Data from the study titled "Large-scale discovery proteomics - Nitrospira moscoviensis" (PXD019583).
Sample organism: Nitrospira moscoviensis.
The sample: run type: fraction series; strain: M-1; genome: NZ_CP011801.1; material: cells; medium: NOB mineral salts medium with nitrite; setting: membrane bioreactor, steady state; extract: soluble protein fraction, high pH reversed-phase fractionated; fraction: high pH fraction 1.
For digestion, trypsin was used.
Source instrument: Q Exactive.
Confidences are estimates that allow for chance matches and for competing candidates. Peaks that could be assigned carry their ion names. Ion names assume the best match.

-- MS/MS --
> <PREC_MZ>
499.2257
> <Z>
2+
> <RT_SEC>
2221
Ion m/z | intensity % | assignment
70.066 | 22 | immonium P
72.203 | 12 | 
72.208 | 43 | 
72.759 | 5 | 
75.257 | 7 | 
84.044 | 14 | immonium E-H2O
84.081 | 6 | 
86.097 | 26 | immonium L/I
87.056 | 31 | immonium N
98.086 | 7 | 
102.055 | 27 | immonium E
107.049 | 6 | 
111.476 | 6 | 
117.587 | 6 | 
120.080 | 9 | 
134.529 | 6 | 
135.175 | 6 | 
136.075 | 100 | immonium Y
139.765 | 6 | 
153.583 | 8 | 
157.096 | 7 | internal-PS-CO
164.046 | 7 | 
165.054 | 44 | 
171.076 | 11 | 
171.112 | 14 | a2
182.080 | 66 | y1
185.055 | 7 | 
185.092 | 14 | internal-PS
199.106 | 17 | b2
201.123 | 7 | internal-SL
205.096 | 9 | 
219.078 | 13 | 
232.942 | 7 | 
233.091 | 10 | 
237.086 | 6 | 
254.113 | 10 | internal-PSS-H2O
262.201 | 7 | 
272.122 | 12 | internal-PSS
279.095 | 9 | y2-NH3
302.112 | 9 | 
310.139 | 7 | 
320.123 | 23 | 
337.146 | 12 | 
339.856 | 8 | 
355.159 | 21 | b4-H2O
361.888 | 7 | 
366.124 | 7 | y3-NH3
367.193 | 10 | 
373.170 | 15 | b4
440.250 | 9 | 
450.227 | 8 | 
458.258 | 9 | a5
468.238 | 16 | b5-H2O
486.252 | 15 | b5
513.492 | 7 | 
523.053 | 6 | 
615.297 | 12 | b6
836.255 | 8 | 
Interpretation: TPSSLESNY
How sure: almost certain, 99%
Elemental formula: C42H64N10O18
Backbone bonds with an ion: 5 of 8
Source protein: HD/PDEase domain-containing protein (NITMOv2_3545, A0A0K2GH56)
Protein positions: 464-472
Organism: Nitrospira moscoviensis
Measured neutral mass: 996.437 Da